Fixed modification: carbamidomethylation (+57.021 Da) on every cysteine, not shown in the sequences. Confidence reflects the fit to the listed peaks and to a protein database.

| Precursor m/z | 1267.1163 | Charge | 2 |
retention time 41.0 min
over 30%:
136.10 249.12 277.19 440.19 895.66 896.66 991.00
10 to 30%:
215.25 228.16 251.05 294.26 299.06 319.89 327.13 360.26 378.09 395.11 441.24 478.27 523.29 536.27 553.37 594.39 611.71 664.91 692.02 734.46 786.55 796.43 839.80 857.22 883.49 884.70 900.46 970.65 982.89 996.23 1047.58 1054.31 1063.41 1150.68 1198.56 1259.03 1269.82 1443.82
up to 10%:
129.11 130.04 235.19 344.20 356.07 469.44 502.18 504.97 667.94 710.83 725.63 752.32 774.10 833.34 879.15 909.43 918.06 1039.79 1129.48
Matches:
* IYYITADSYSSANNSPHLELFK	almost certain
Modifications: none; Formula: C116H169N27O37; Calculated monoisotopic mass: 2532.2173 Da; Explained intensity: 47%; Backbone bonds with an ion: 12 of 21; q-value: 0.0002; Protein: Chaperone protein HtpG (htpG, P57555)
Identified fragments: 129.11 y1-H2O, 130.04 y1-NH3, 136.10 immonium Y, 249.12 a2, 277.19 b2, 294.26 y2, 440.19 b3, 441.24 b3 13C, 536.27 y4, 553.37 b4, 725.63 b6, 786.55 y6, 883.49 y7, 909.43 b8-H2O, 970.65 y8, 991.00 y18++, 1047.58 y19++, 1198.56 y10, 1269.82 y11, 1443.82 y13

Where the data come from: Sample from Buchnera aphidicola str. APS (Acyrthosiphon pisum). Tests a procedure to isolate flagellum basal body complexes from the membrane of the aphid endosymbiont Buchnera aphidicola. Samples were taken at five successive purification steps (lysate, pH 10, first spin, third spin, final pellet) and analysed by proteomics to follow the enrichment of flagellum-related proteins. Buchnera cells isolated from pea aphids, lysed (lysozyme, EDTA, Triton, DNase), pH 10, 5000g spins, 30,000g pellet in TET buffer; SDS-PAGE bands excised; C18 nanoLC-MS/MS on Orbitrap Fusion, HCD; SEQUEST/Proteome Discoverer. Sample details: strain: APS (symbiont of Acyrthosiphon pisum); material: Buchnera cells isolated from pea aphids; host: Acyrthosiphon pisum line LSR1, 4th instar. Digestion enzyme: trypsin. Tandem mass spectra were obtained on Orbitrap Fusion. Fragment m/z values are accurate only to about 0.5.